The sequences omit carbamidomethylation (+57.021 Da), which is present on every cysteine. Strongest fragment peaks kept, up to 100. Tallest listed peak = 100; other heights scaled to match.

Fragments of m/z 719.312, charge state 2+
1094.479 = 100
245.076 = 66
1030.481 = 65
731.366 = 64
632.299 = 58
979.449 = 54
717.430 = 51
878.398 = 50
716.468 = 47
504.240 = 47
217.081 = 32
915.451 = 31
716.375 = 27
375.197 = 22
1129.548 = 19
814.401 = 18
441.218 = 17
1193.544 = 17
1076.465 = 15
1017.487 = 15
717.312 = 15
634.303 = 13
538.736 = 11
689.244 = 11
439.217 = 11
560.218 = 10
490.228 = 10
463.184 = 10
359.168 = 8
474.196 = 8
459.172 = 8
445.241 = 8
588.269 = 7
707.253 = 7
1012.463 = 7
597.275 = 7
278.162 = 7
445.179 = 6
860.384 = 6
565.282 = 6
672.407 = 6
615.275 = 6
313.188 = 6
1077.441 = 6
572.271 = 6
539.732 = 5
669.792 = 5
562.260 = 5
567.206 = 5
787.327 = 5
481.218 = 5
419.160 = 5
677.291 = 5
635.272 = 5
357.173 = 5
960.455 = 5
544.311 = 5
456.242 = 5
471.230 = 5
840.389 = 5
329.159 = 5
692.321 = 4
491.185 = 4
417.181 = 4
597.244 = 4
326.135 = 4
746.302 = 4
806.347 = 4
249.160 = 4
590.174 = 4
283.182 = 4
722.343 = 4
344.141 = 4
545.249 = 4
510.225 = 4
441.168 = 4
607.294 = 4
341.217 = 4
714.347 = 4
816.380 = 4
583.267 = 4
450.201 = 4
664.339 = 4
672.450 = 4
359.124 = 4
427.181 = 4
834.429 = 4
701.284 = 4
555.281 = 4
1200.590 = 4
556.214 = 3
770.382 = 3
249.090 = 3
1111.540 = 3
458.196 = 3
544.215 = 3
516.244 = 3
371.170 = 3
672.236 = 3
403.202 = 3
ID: DEVDTM(+15.99)VQEAER [99%]
Formula: C56H92N16O26S; Matched intensity: 63%; Backbone bonds with an ion: 8 of 11; Observed mass: 1436.609 Da; Residues the ladder does not order: D1-E2, A10-R12
Ions assigned: 1094.479 (y9) | 245.076 (b2) | 1030.481 (y9-CH4SO) | 731.366 (y6) | 632.299 (y5) | 979.449 (y8) | 878.398 (y7) | 504.240 (y4) | 217.081 (a2) | 915.451 (y8-CH4SO) | 375.197 (y3) | 1129.548 (y10-CH4SO) | 814.401 (y7-CH4SO) | 1193.544 (y10) | 1076.465 (y9-H2O) | 538.736 (y9-H2O 2+) | 689.244 (b6-H2O) | 560.218 (b5) | 490.228 (y8 2+) | 463.184 (internal VDTM(+15.99)) | 459.172 (b4) | 588.269 (y10-H2O 2+) | 707.253 (b6) | 597.275 (y10 2+) | 860.384 (y7-H2O) | 615.275 (y5-NH3) | 1077.441 (y9-NH3) | 481.218 (y8-H2O 2+) | 357.173 (internal VQE) | 326.135 (b3-H2O) | 344.141 (b3) | 714.347 (y6-NH3) | 249.090 (internal TM(+15.99))

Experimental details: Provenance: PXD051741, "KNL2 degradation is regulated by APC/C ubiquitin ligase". The material is from Arabidopsis thaliana. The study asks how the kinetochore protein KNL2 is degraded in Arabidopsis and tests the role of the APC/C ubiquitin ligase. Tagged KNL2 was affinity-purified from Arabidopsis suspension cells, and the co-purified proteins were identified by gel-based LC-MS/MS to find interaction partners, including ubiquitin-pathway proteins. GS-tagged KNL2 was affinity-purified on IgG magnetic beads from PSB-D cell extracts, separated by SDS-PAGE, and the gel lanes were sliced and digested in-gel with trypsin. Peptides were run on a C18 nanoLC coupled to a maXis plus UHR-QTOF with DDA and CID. Sample details: extract: IgG bead affinity purification, in-gel tryptic digest. Protease for the digest: trypsin. Source instrument: maXis.